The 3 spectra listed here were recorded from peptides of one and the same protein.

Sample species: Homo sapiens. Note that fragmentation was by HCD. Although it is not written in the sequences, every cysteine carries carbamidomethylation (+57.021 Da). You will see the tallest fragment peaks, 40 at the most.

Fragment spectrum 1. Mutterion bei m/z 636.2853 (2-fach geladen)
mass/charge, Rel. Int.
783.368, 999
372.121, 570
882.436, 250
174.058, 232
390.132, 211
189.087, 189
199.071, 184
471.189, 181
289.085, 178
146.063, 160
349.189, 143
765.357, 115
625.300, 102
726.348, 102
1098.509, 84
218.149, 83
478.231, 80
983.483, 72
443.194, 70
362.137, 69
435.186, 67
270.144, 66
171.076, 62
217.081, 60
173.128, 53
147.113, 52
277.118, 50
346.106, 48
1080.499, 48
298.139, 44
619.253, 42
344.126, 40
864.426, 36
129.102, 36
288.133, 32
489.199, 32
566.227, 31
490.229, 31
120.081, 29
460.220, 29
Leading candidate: [+42.0106]-MDTVGTFEMAK, almost certain
Peak annotations: 147.113 -> y1, 218.149 -> y2, 349.189 -> y3, 478.231 -> y4, 625.300 -> y5, 726.348 -> y6, 783.368 -> y7, 882.436 -> y8, 983.483 -> y9, 1098.509 -> y10, 174.058 -> b1, 289.085 -> b2, 390.132 -> b3, 489.199 -> b4, 129.102 -> y1-H2O, 460.220 -> y4-H2O, 765.357 -> y7-H2O, 864.426 -> y8-H2O, 1080.499 -> y10-H2O, 372.121 -> b3-H2O, 471.189 -> b4-H2O, 146.063 -> a1, 362.137 -> a3, 189.087 -> int DT-CO, 199.071 -> int DT-H2O, 217.081 -> int DT, 277.118 -> int FE, 435.186 -> int GTFE, 120.081 -> imm F

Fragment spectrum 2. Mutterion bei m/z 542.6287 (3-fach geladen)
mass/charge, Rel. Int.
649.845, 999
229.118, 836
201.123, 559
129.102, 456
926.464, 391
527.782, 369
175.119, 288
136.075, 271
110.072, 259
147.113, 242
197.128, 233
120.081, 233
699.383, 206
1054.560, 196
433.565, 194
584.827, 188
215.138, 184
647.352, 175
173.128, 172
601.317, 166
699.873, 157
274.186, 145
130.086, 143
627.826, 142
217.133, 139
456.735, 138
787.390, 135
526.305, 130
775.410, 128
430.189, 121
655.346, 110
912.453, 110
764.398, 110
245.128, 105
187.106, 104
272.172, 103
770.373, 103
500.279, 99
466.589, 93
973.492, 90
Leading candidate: VEVPFKGDVEHTIR, almost certain
Peak annotations: 175.119 -> y1, 526.305 -> y4, 655.346 -> y5, 926.464 -> y8, 1054.560 -> y9, 527.782 -> y9^2, 601.317 -> y10^2, 649.845 -> y11^2, 433.565 -> y11^3, 699.383 -> y12^2, 466.589 -> y12^3, 229.118 -> b2, 201.123 -> a2, 197.128 -> int VP, 215.138 -> int TI, 217.133 -> int PF-CO, 245.128 -> int PF, 110.072 -> imm H, 120.081 -> imm F

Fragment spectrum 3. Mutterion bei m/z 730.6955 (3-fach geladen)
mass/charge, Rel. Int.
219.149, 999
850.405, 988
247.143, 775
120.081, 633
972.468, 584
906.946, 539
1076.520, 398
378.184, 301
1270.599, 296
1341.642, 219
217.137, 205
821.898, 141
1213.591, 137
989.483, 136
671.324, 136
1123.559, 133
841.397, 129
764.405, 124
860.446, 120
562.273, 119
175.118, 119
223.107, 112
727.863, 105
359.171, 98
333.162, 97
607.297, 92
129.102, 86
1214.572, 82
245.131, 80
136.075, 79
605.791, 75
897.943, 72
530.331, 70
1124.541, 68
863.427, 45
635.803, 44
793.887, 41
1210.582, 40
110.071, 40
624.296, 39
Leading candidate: FVMLGGMLAGHSESGGELIER, almost certain
Peak annotations: 175.118 -> y1, 530.331 -> y4, 860.446 -> y8, 989.483 -> y9, 1076.520 -> y10, 1213.591 -> y11, 607.297 -> y11^2, 1270.599 -> y12, 635.803 -> y12^2, 1341.642 -> y13, 671.324 -> y13^2, 727.863 -> y14^2, 821.898 -> y16^2, 850.405 -> y17^2, 906.946 -> y18^2, 972.468 -> y19^2, 247.143 -> b2, 378.184 -> b3, 841.397 -> y17-H2O^2, 897.943 -> y18-H2O^2, 219.149 -> a2, 217.137 -> int ML-CO, 245.131 -> int ML, 359.171 -> int MLGG, 110.071 -> imm H, 120.081 -> imm F

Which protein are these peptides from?
GMP reductase 2 (GMPR2, Q9P2T1).

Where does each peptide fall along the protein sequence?
MDTVGTFEMAK (55-65), FVMLGGMLAGHSESGGELIER (238-258), VEVPFKGDVEHTIR (293-306).

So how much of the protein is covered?
Coverage: 46 of 348 residues, 13%.